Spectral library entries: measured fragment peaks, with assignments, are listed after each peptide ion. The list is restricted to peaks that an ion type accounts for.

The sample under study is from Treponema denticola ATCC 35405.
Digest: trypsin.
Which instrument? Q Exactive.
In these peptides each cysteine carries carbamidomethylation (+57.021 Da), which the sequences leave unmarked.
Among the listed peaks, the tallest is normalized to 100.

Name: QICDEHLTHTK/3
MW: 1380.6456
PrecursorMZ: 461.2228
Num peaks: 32
129.102 100 y1-H2O
130.086 55 y1-NH3
133.043 73 C(cam) immonium
147.113 61 y1
214.155 37 a2
224.140 28 b2-H2O
225.124 12 b2-NH3
230.150 21 y2-H2O
248.160 46 y2
334.188 9 int HLT-H2O
340.162 14 int THT
352.199 19 int HLT
359.704 10 y6-H2O(2+)
367.208 31 y3-H2O
368.708 21 y6(2+)
382.135 15 int DEH
383.156 18 b6-H2O(2+)
384.169 18 b3-H2O
385.220 26 y3
405.109 12 int CDE
424.224 6 y7-H2O(2+)
468.258 22 y4-H2O
486.268 45 y4
499.197 50 b4-H2O
542.165 19 int CDEH
561.752 21 y9-H2O(2+)
570.760 13 y9(2+)
581.343 18 y5-H2O
599.350 30 y5
628.239 36 b5-H2O
736.411 13 y6
765.298 19 b6-H2O
Reliability: 99%

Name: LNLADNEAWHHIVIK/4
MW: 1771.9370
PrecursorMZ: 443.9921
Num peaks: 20
129.102 93 y1-H2O
130.086 69 y1-NH3
147.113 100 y1
159.092 37 W immonium
200.139 60 a2
211.107 30 b2-NH3
228.134 67 b2
242.186 9 y2-H2O
260.197 40 y2
341.219 9 b3
350.218 11 int HIV
359.266 24 y3
373.737 14 y6(2+)
388.210 8 int HHI
395.182 8 int AWH
461.205 9 int WHH
472.351 11 y4
487.276 10 int HHIV
609.412 20 y5
746.470 16 y6
Reliability: 99%

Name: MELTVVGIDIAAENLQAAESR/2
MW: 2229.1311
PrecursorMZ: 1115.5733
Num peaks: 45
173.128 8 int TV-CO
175.119 18 y1
183.112 5 int TV-H2O
197.128 10 int LT-H2O
199.144 6 int VV
201.123 16 int TV
215.139 15 int LT
225.123 6 int EL-H2O
233.095 24 a2
243.133 5 int EL
261.090 100 b2
262.150 53 y2
286.138 6 int GID
296.196 20 int LTV-H2O
300.191 6 int TVV
314.207 6 int LTV
326.171 25 int ELT-H2O
344.181 8 int ELT
374.174 34 b3
385.208 10 int VGID
391.193 12 y3
443.251 7 int ELTV
457.211 64 b4-H2O
462.230 15 y4
475.222 22 b4
533.267 19 y5
546.296 6 a5
556.278 28 b5-H2O
574.290 8 b5
644.299 5 y6-NH3
655.348 5 b6-H2O
661.326 12 y6
712.368 6 b7-H2O
774.409 10 y7
888.451 26 y8
1017.495 16 y9
1088.531 35 y10
1159.569 46 y11
1272.652 41 y12
1387.679 48 y13
1500.762 14 y14
1540.762 5 y15-NH3
1557.784 71 y15
1656.855 42 y16
1755.922 7 y17
Reliability: 99%

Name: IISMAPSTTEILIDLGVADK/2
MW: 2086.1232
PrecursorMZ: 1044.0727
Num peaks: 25
129.102 45 y1-H2O
147.113 26 y1
199.180 100 a2
227.175 81 b2
262.140 15 y2
268.129 22 int PST-H2O
286.140 24 int PST
290.117 86 int SMA
296.196 79 b3-H2O
314.152 31 int ISM-H2O
314.207 82 b3
332.165 25 int ISM
333.177 41 y3
403.201 57 int ISMA
427.235 21 b4-H2O
489.268 39 y5
516.228 54 int PSTTE
602.352 64 y6
629.314 51 int PSTTEI
717.378 60 y7
830.463 39 y8
943.547 48 y9
1056.630 25 y10
1286.719 17 y12
1571.854 57 y15
Reliability: 99%

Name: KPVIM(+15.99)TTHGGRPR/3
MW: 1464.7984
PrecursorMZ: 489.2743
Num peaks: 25
157.109 10 y1-H2O
175.120 34 y1
226.156 12 b2
272.172 24 y2
307.214 10 b3-H2O
331.678 9 y6-NH3(2+)
382.201 9 y7-NH3(2+)
390.716 13 y7(2+)
432.726 11 y8-NH3(2+)
441.239 16 y8(2+)
482.758 43 y9-CH4SO(2+)
514.756 9 y9(2+)
525.292 15 y5-NH3
539.301 73 y10-CH4SO(2+)
542.319 15 y5
571.299 24 y10(2+)
588.835 53 y11-CH4SO(2+)
620.836 9 y11(2+)
621.336 10 y11(2+) M+1
637.361 100 y12-CH4SO(2+)
662.350 10 y6-NH3
669.361 21 y12(2+)
679.378 12 y6
864.445 10 y8-NH3
964.508 12 y9-CH4SO
Reliability: 99%